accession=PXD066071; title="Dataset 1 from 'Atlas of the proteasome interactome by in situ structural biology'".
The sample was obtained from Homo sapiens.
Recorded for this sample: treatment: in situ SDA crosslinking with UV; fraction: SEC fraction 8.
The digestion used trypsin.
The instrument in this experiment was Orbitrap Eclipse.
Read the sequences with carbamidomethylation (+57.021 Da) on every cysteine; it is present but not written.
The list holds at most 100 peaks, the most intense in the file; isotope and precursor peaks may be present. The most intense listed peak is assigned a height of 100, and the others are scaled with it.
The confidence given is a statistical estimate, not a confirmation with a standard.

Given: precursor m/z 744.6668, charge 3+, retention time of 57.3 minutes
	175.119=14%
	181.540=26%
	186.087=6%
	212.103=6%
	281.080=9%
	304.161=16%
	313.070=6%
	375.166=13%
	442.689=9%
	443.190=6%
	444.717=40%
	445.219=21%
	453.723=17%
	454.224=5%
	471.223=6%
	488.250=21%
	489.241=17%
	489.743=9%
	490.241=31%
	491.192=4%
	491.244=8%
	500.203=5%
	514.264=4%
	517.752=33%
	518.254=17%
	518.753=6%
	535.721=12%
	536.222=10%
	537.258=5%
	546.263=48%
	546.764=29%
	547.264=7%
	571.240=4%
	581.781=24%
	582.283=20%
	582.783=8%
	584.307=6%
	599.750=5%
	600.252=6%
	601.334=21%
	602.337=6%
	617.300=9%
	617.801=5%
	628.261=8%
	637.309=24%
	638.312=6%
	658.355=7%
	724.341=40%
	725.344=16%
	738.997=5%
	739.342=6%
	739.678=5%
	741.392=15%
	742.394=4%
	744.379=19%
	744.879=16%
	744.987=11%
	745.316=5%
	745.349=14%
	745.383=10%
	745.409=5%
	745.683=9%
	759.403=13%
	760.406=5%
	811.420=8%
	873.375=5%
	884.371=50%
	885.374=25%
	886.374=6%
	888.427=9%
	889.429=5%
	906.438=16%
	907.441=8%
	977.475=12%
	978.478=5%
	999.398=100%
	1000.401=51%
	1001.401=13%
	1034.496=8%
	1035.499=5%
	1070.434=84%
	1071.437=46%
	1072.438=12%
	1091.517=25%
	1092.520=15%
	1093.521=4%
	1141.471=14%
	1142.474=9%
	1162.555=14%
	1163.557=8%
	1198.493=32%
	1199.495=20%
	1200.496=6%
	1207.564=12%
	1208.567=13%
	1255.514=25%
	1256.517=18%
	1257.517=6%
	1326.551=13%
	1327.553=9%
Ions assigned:
y1	175.12
int(AGG)	186.09
b2	212.10
y2	304.16
b3	375.17
y6++	442.69
y6++ M+1	443.19
b4-NH3	471.22
b4	488.25
y3	490.24
y7-H2O++	491.19
y3 M+1	491.24
y7++	500.20
y8++	535.72
y8++ M+1	536.22
y9++	571.24
b5-NH3	584.31
y10++	599.75
y10++ M+1	600.25
b5	601.33
b5 M+1	602.34
y11++	628.26
y4	637.31
y4 M+1	638.31
b6	658.36
y5	724.34
y5 M+1	725.34
prec-NH3+++	739.00
b7-H2O	741.39
b7-H2O M+1	742.39
b7	759.40
b7 M+1	760.41
y6	884.37
y6 M+1	885.37
y6 M+2	886.37
b8-H2O	888.43
b8-H2O M+1	889.43
b8	906.44
b8 M+1	907.44
b9	977.48
b9 M+1	978.48
y7	999.40
y7 M+1	1000.40
y7 M+2	1001.40
b10	1034.50
b10 M+1	1035.50
y8	1070.43
y8 M+1	1071.44
y8 M+2	1072.44
b11	1091.52
b11 M+1	1092.52
b11 M+2	1093.52
y9	1141.47
y9 M+1	1142.47
b12	1162.56
b12 M+1	1163.56
y10	1198.49
y10 M+1	1199.50
y10 M+2	1200.50
y11	1255.51
y11 M+1	1256.52
y11 M+2	1257.52
y12	1326.55
y12 M+1	1327.55
Proposed sequence: NPYLLGTM[Oxidation]AGGAADCSFWER
Confidence: almost certain
Elemental formula: C97H142N26O31S2
Theoretical neutral mass: 2230.9776 Da
Error: +0.4 ppm
Explained intensity: 67%
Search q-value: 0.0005
Species: Homo sapiens
Observed mass: 2230.979 Da